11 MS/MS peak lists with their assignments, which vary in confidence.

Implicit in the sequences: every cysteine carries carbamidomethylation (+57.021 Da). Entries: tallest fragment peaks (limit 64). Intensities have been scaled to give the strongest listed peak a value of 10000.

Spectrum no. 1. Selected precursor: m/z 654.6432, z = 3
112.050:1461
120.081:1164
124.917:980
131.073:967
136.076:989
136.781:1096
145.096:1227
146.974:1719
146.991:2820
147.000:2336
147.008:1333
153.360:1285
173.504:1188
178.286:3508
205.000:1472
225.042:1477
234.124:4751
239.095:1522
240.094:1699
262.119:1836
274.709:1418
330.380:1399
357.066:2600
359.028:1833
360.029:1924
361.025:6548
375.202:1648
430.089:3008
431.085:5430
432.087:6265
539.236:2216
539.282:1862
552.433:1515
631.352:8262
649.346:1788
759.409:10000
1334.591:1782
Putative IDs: {"NFLSSS[+79.9663]LM[+15.9949]NLQSQAAVR": "tentative", "NFLSS[+79.9663]SLM[+15.9949]NLQSQAAVR": "doubtful", "NFLS[+79.9663]SSLM[+15.9949]NLQSQAAVR": "doubtful"}
Observed mass: 1960.908 Da
Explained peaks (top candidate): 759.409 y7; 631.352 y6; 234.124 a2; 262.119 b2; 375.202 b3; 120.081 immonium F

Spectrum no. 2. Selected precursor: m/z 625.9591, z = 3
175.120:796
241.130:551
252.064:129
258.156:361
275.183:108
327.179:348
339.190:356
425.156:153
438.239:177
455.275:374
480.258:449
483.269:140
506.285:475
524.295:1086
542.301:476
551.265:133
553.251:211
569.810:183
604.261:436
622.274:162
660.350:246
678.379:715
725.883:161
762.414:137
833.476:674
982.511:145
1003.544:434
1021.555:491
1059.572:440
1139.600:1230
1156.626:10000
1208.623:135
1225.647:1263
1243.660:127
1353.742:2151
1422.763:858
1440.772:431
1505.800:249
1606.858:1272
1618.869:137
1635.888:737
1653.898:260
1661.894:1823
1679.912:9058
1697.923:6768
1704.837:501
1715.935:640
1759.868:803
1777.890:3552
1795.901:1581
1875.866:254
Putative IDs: {"TRS[+79.9663]KS[+79.9663]PPERPPPPNR": "fairly confident"}
PTMs: phosphorylation on S3 and phosphorylation on S5; Mass error: +0.1 ppm; Backbone bonds with an ion: 9 of 14; Observed mass: 1874.855 Da; Order not shown by the fragments: T1-R2, P7-E8, P12-N14
Explained peaks: 1156.626 y10; 1353.742 y12-98; 1225.647 y11-98; 1139.600 y10-17; 175.120 y1; 833.476 y7; 241.130 b2-17; 480.258 internal PPER; 1059.572 y9; 455.275 b4-98; 258.156 b2; 339.190 y6^2; 327.179 b3-98; 1875.866 precursor; 660.350 y6-17; 553.251 b4; 569.810 y10-18^2; 622.274 b5-98; 425.156 b3; 483.269 y4; 551.265 b9-98^2

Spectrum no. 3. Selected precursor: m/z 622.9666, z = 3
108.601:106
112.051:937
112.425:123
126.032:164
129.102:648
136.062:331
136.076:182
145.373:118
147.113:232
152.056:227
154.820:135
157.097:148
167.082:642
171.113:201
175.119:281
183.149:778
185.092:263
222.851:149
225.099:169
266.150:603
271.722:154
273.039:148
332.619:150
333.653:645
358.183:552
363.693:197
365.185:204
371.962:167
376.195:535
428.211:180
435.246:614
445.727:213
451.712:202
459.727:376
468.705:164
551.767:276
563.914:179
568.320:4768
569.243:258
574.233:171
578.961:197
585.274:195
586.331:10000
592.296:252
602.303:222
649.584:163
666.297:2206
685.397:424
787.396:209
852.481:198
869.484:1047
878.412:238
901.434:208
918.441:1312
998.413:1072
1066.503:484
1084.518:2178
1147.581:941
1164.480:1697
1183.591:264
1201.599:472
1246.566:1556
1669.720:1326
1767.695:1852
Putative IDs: {"LGPQHS[+79.9663]PSNPSVPLGGSR": "leaning", "LGPQHSPSNPSVPLGGS[+79.9663]R": "doubtful", "LGPQHSPS[+79.9663]NPSVPLGGSR": "doubtful"}
Observed mass: 1865.878 Da
Explained peaks (top candidate): 586.331 y6; 568.320 y6-18; 1084.518 b11-98; 1164.480 b11-18; 998.413 b9; 869.484 y9; 167.082 internal PS-18; 435.246 y9^2; 358.183 y4-18; 376.195 y4; 685.397 y7; 175.119 y1; 1183.591 b12-98; 185.092 internal PS; 592.296 b12-98^2; 602.303 b6-98; 171.113 b2; 585.274 y17^3; 157.097 internal PS-28

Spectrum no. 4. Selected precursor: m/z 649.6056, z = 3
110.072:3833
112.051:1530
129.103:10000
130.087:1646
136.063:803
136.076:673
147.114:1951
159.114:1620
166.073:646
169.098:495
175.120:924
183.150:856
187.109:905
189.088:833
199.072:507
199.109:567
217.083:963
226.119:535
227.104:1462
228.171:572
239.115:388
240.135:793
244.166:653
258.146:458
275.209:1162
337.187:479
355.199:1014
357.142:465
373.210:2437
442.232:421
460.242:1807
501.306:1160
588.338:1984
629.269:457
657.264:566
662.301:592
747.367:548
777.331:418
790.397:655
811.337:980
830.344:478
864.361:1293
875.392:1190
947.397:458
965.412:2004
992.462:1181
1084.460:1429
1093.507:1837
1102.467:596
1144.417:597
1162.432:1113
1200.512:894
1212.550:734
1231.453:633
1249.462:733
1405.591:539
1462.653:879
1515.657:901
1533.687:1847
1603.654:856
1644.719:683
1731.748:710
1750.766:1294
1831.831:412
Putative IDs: {"KVS[+79.9663]EASYHTSDSDSPEK": "leaning", "KVSEAS[+79.9663]YHTSDSDSPEK": "doubtful"}
Observed mass: 1945.795 Da
Explained peaks (top candidate): 129.103 y1-18; 110.072 immonium H; 373.210 y3; 965.412 y9; 147.114 y1; 460.242 y4; 130.087 y1-17; 1084.460 y10-18; 864.361 y8; 355.199 y3-18; 811.337 y15-98^2; 187.109 y3^2; 136.076 immonium Y; 1102.467 y10; 662.301 y6; 228.171 b2; 747.367 b7-98; 1405.591 y13-18; 258.146 y2-18; 947.397 y9-18; 442.232 y4-18; 777.331 y7

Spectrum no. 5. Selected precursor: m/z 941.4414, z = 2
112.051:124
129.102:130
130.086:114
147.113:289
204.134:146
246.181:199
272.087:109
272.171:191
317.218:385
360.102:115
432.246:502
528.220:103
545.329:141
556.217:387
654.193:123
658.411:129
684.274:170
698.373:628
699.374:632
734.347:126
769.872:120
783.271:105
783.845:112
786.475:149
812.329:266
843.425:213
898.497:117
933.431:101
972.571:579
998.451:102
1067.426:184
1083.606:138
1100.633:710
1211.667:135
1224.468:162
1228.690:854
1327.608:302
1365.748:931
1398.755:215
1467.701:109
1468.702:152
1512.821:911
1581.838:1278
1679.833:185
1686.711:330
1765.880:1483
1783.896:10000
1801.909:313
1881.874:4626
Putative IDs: {"SDS[+79.9663]FHQQSVQLLDAVK": "tentative", "S[+79.9663]DSFHQQSVQLLDAVK": "tentative"}
Observed mass: 1880.868 Da
Explained peaks (top candidate): 1881.874 precursor; 1581.838 y14-98; 1365.748 y12; 1512.821 y13; 1228.690 y11; 1100.633 y10; 972.571 y9; 432.246 y4; 556.217 b5-98; 317.218 y3; 147.113 y1; 812.329 b7-98; 246.181 y2; 684.274 b6-98; 1224.468 b10; 786.475 y7; 545.329 y5; 1083.606 y10-17; 1211.667 y11-17; 129.102 y1-18; 658.411 y6; 734.347 b13-98^2; 654.193 b5; 769.872 b14-98^2; 130.086 y1-17; 272.087 b3-98

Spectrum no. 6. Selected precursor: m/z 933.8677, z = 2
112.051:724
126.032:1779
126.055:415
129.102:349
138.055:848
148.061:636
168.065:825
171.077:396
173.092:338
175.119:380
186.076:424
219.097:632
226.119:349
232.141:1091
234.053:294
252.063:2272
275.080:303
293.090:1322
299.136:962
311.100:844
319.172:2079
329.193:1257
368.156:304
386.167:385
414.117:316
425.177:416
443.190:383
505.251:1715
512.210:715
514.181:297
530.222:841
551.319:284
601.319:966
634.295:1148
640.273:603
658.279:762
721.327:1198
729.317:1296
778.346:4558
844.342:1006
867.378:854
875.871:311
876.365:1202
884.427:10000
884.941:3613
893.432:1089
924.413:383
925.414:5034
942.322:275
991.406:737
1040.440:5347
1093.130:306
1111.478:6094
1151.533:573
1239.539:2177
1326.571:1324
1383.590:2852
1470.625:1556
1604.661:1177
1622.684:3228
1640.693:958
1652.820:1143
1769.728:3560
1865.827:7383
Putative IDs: {"AGS[+79.9663]TSGSQADFGSEWSGR": "tentative", "AGST[+79.9663]SGSQADFGSEWSGR": "doubtful"}
Observed mass: 1865.721 Da
Explained peaks (top candidate): 1111.478 y10; 1040.440 y9; 925.414 y8; 778.346 y7; 1383.590 y13; 1239.539 y11; 319.172 y3; 505.251 y4; 1470.625 y14; 1326.571 y12; 729.317 b9-98; 721.327 y6; 634.295 y5; 232.141 y2; 844.342 b10-98; 299.136 b4-98; 1640.693 y16-98; 530.222 b7-98; 658.279 b8-98; 991.406 b11-98; 512.210 y9-17^2; 386.167 b5-98; 443.190 b6-98; 175.119 y1; 942.322 b10

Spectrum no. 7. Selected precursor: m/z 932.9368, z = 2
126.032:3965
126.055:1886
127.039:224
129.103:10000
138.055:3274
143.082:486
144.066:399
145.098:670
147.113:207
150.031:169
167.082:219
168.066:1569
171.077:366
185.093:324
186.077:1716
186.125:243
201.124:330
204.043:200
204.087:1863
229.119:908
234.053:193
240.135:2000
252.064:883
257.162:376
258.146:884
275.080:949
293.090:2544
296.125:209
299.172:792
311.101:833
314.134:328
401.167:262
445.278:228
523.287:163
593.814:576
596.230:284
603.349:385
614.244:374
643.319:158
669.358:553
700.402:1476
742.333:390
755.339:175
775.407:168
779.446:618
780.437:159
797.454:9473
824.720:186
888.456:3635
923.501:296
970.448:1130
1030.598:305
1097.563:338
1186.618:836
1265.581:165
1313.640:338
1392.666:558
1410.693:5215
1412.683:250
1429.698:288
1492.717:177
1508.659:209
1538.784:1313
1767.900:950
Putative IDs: {"VEKPSESSGS[+79.9663]PPGTGLQK": "leaning", "VEKPSESS[+79.9663]GSPPGTGLQK": "doubtful", "VEKPSES[+79.9663]SGSPPGTGLQK": "doubtful", "VEKPS[+79.9663]ESSGSPPGTGLQK": "doubtful"}
Observed mass: 1863.859 Da
Explained peaks (top candidate): 129.103 y1-18; 797.454 y8; 1410.693 y15-98; 700.402 y7; 1538.784 y16-98; 970.448 b10-98; 229.119 b2; 258.146 y2-17; 299.172 internal GLQ; 779.446 y8-18; 603.349 y6; 257.162 y2-18; 1097.563 y12-98; 1313.640 y14-98; 201.124 a2; 314.134 internal PSE; 923.501 y10-98; 401.167 internal PSES; 445.278 y4; 296.125 internal PSE-18; 1508.659 y15; 147.113 y1; 523.287 b5-18; 780.437 y8-18 M+1

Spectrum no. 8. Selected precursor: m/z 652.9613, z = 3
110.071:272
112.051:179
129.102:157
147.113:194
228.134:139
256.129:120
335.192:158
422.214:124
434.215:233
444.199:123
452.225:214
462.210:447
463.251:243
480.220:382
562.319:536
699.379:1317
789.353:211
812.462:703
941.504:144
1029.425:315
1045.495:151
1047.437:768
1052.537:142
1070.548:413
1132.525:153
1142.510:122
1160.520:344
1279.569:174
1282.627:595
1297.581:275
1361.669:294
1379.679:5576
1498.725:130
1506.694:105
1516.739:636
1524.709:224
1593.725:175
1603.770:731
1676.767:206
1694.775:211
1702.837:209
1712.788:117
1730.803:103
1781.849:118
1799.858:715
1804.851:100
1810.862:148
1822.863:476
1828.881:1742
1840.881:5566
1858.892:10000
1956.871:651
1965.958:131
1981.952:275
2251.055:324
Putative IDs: {"S[+79.9663]SVSHPPDEEIHVQSTK": "leaning", "SS[+79.9663]VSHPPDEEIHVQSTK": "doubtful"}
Observed mass: 1955.862 Da
Explained peaks (top candidate): 1379.679 y12; 699.379 y6; 1047.437 b10-98; 1603.770 y14; 812.462 y7; 1956.871 precursor; 1516.739 y13; 1282.627 y11; 562.319 y5; 1070.548 y9; 480.220 b5-98; 1160.520 b11-98; 1361.669 y12-18; 1297.581 b12-98; 110.071 immonium H; 463.251 y4; 1524.709 b14-98; 452.225 internal HVQS; 789.353 b8-98; 1702.837 y15; 147.113 y1; 335.192 y3; 129.102 y1-18; 941.504 y8; 1052.537 y9-18; 1498.725 y13-18; 256.129 b3-98; 1712.788 b16-98

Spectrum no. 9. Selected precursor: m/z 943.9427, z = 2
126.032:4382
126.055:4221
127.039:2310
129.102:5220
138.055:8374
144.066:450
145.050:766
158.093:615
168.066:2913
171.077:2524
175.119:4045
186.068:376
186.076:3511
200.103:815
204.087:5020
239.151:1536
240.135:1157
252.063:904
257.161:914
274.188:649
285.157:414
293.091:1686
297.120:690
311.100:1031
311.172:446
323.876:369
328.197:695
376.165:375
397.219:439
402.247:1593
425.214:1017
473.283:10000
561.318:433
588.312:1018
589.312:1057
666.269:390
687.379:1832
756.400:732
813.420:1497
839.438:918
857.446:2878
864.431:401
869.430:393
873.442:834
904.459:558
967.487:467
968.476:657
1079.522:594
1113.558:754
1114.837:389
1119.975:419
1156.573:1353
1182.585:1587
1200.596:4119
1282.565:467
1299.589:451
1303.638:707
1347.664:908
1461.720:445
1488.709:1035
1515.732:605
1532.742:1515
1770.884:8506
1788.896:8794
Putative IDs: {"KQANFSQQTS[+79.9663]VDAGAVR": "fairly confident", "KQANFSQQT[+79.9663]SVDAGAVR": "doubtful"}
PTMs: phosphorylation on S10; Mass error: +1.3 ppm; Backbone bonds with an ion: 9 of 16; Observed mass: 1885.871 Da; Order not shown by the fragments: K1-Q2, N4-F5, S6-S10, G14-A15
Explained peaks (top candidate): 473.283 y5; 1200.596 y12-98; 175.119 y1; 857.446 y9-98; 687.379 y7; 402.247 y4; 239.151 b2-18; 1532.742 y15-98; 240.135 b2-17; 589.312 b5; 588.312 y6; 425.214 b4-17; 257.161 b2; 1347.664 y13-98; 200.103 internal AGA; 1113.558 y11-98; 756.400 y8-98; 328.197 b3; 274.188 y2; 158.093 y1-17; 1515.732 b15-98; 311.172 b3-17; 1461.720 y14-98; 561.318 a5

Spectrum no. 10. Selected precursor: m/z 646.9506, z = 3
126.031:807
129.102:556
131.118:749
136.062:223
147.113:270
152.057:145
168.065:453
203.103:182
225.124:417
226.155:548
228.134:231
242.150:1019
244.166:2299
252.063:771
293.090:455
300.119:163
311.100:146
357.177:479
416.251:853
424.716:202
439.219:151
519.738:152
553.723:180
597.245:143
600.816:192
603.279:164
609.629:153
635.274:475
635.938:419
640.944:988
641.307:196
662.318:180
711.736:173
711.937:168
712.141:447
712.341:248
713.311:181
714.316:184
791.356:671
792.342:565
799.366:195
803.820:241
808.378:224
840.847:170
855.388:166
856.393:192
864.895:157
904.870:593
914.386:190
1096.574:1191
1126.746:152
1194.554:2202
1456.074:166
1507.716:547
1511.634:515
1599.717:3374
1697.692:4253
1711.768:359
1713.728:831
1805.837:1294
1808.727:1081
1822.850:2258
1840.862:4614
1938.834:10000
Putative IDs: {"LQDAHRSS[+79.9663]QSSMDTAPK": "tentative", "LQDAHRS[+79.9663]SQSSMDTAPK": "doubtful", "LQDAHRSSQS[+79.9663]SMDTAPK": "doubtful", "LQDAHRSSQSS[+79.9663]MDTAPK": "doubtful"}
Observed mass: 1937.830 Da
Explained peaks (top candidate): 1938.834 precursor; 1697.692 y15; 1599.717 y15-98; 244.166 y2; 1808.727 y16-17; 242.150 b2; 640.944 precursor-18^3; 416.251 y4; 904.870 y16-17^2; 129.102 y1-18; 226.155 y2-18; 1511.634 y13; 357.177 b3; 225.124 b2-17; 147.113 y1; 803.820 b14-18^2; 713.311 b13-98^2; 662.318 y6; 439.219 b8-98^2

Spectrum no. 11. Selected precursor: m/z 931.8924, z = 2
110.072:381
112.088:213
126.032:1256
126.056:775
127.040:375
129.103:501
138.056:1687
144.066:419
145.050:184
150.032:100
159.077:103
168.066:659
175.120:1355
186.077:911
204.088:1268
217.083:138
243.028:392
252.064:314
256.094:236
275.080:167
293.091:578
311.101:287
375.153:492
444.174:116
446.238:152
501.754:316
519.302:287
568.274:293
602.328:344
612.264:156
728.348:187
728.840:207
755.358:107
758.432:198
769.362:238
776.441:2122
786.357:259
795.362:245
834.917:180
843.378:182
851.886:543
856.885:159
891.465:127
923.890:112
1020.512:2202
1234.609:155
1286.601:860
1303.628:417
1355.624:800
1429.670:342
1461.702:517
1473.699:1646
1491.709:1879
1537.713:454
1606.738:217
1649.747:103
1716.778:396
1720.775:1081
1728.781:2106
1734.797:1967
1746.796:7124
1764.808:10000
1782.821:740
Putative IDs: {"ASDTSS[+79.9663]VDEDKETSRR": "tentative", "ASDTS[+79.9663]SVDEDKETSRR": "doubtful"}
Observed mass: 1861.770 Da
Explained peaks (top candidate): 1020.512 y8; 776.441 y6; 1491.709 y13-98; 175.120 y1; 375.153 b4; 1303.628 y11-98; 501.754 y8-18^2; 568.274 y9^2; 519.302 y4; 256.094 b3-18; 1606.738 y14-98; 112.088 immonium R-17; 758.432 y6-18; 1234.609 y10; 891.465 y7; 444.174 b5-18; 159.077 b2

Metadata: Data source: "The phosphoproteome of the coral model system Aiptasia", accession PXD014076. Source species: Exaiptasia diaphana. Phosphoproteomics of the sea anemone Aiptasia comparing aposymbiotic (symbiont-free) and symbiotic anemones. Urea lysis, FASP trypsin/Lys-C digestion, high pH reversed-phase fractionation, TiO2 phosphopeptide enrichment, nanoLC on C18 with Q Exactive HF (DDA) or Orbitrap Fusion Lumos (DIA). The protein sample was treated with trypsin for digestion. Processing: isotope clusters collapsed and converted to charge 1; other peaks left as measured.